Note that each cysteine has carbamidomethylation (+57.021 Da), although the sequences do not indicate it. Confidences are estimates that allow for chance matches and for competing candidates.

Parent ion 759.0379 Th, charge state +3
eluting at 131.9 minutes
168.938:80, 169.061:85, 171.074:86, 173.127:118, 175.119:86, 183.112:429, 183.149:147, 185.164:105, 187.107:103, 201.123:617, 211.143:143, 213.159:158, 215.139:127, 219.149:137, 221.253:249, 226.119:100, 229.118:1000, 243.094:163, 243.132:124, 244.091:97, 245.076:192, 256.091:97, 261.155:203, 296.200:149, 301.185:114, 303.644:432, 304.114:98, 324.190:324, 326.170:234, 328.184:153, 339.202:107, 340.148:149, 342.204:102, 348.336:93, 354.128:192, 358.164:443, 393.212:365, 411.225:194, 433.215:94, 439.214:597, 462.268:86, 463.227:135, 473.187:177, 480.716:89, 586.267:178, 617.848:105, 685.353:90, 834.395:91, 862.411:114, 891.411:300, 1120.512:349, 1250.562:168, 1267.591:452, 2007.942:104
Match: [-17.0265]-QVLDLEDLVFTQGSHFMANK
How sure: 90%
PTMs: cyclisation to pyroglutamate on the N-terminus
Chemical formula: C102H155N25O32S
Theoretical neutral mass: 2274.0991 Da
Matched intensity: 36%
Cleavages seen: 9 of 19
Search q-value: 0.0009
Protein: U5 small nuclear ribonucleoprotein 200 kDa helicase (SNRNP200, O75643)
Organism: Homo sapiens
Order not shown by the fragments: Q1-L3, E6-V9, T11-Q12, S14-F16, M17-A18, N19-K20
Peak assignments: a2 (183.112) | y2 (261.155) | a3 (296.200) | b3 (324.190) | internal VLD (328.184) | internal LDL (342.204) | a4 (411.225) | b4 (439.214) | y4 (463.227) | internal DLED (473.187) | y7 (834.395) | y15^2+ (862.411) | y8 (891.411) | y10 (1120.512) | y11-NH3 (1250.562) | y11 (1267.591)

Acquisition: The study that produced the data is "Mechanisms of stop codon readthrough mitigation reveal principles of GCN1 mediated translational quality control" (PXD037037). The study covers Caenorhabditis elegans and Homo sapiens. The proteins had been digested by trypsin. Setup: Q Exactive HF, HCD.